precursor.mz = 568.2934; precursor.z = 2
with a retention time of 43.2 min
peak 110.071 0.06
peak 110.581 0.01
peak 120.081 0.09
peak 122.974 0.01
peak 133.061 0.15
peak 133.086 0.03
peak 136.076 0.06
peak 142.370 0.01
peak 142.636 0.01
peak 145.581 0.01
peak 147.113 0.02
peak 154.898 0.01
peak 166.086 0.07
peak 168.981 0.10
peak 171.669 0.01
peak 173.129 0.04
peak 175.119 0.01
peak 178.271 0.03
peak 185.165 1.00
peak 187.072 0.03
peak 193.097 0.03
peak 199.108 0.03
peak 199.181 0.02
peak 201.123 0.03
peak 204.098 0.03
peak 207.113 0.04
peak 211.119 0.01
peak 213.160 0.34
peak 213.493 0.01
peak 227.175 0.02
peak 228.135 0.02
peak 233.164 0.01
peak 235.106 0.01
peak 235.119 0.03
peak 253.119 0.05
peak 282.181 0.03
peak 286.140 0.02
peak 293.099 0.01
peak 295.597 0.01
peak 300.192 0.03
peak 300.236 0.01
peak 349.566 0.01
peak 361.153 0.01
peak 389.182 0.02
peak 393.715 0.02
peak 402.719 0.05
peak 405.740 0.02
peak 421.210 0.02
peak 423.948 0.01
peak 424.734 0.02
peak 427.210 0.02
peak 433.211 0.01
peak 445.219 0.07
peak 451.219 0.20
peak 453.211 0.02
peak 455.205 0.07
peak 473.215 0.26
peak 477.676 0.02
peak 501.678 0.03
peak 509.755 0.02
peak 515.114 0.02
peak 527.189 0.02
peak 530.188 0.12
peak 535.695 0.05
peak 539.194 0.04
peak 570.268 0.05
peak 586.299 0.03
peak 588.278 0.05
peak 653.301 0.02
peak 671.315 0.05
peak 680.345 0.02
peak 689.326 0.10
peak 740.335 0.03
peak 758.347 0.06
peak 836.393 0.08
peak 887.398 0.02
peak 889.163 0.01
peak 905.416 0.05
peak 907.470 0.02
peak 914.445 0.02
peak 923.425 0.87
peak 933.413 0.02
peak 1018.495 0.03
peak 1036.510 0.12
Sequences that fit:
* VLSFTHPTSF - 99%
Formula: C54H78N12O15
Theoretical neutral mass: 1134.5710 Da
Mass error: +1.1 ppm
Matched intensity: 69%
Bond coverage: 8 of 9
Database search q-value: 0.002
Protein: Sister chromatid cohesion protein PDS5 homolog A (Pds5a, Q6A026)
Measured neutral mass: 1134.572 Da
Termini: one end was not made by the enzyme
Fragment ions: 110.071 Imm-H, 120.081 Imm-F, 166.086 y1, 173.129 internal LS-CO, 185.165 a2, 199.108 internal PT, 201.123 internal LS, 213.160 b2, 235.106 y2-H2O, 235.119 internal HP, 253.119 y2, 282.181 b3-H2O, 286.140 internal PTS, 300.192 b3, 433.211 y4-H2O, 451.219 y4, 453.211 y8-H2O++, 473.215 internal SFTH, 509.755 y9-H2O++, 570.268 y5-H2O, 588.278 y5, 671.315 y6-H2O, 689.326 y6, 836.393 y7, 905.416 y8-H2O, 923.425 y8, 1018.495 y9-H2O, 1036.510 y9

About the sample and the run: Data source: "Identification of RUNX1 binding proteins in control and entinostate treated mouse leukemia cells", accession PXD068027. Species of origin: Mus musculus. Experimental condition: strain: CM+ leukemia cells (Cbfb+/56M, Mx1-Cre+), mixed C57BL/6;129S background; material: leukemia cells, nuclear lysate; health: acute myeloid leukemia; treatment: vehicle (DMSO); time: 24 h; extract: anti-RUNX1 immunoprecipitation. The peptides come from proteins digested with trypsin. Instrument = Orbitrap Fusion Lumos; fragmentation = HCD.